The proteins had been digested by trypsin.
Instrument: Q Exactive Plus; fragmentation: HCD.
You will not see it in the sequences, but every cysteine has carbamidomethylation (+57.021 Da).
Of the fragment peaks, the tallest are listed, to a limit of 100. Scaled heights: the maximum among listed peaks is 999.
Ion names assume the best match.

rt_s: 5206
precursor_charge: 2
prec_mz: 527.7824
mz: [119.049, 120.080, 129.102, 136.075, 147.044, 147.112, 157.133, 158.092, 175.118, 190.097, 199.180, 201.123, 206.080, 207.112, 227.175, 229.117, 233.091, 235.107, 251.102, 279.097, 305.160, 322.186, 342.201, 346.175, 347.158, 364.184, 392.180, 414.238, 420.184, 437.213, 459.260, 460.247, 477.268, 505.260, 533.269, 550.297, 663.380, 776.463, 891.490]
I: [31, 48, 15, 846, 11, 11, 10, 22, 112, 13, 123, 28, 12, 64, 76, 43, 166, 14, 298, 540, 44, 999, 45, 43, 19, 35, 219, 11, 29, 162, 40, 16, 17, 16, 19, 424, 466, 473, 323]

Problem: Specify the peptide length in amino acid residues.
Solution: 8 amino acid residues.

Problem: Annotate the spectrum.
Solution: [(175.118, "y1 +R"), (322.186, "y2 +F"), (437.213, "y3 +D"), (550.297, "y4 +L"), (663.380, "y5 +L"), (776.463, "y6 +L"), (891.490, "y7 +D"), (279.097, "b2 +YD"), (392.180, "b3 +L"), (505.260, "b4 +L"), (158.092, "y1-NH3"), (305.160, "y2-NH3"), (420.184, "y3-NH3"), (533.269, "y4-NH3"), (251.102, "a2"), (364.184, "a3"), (477.268, "a4"), (199.180, "internal LL-CO"), (201.123, "internal DL-CO"), (227.175, "internal LL"), (229.117, "internal DL"), (342.201, "internal DLL"), (120.080, "Imm-F"), (136.075, "Imm-Y")]

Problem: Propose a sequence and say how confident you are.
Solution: YDLLLDFR (prob. 0.99)

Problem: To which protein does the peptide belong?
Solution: Uncharacterized protein (Mp_4g23570, A0AAF6BD09), residues 202 to 209; the same sequence is also encoded elsewhere (other genes: 1).

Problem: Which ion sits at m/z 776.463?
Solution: The peak at m/z 776.463 is the ion y6, which here means the last 6 residues (LLLDFR), charge 1+.

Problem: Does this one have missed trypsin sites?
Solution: No site was missed.

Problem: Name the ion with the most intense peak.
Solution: The peak at m/z 322.186 is assigned to y2, which represents the last 2 residues (FR), charge 1+.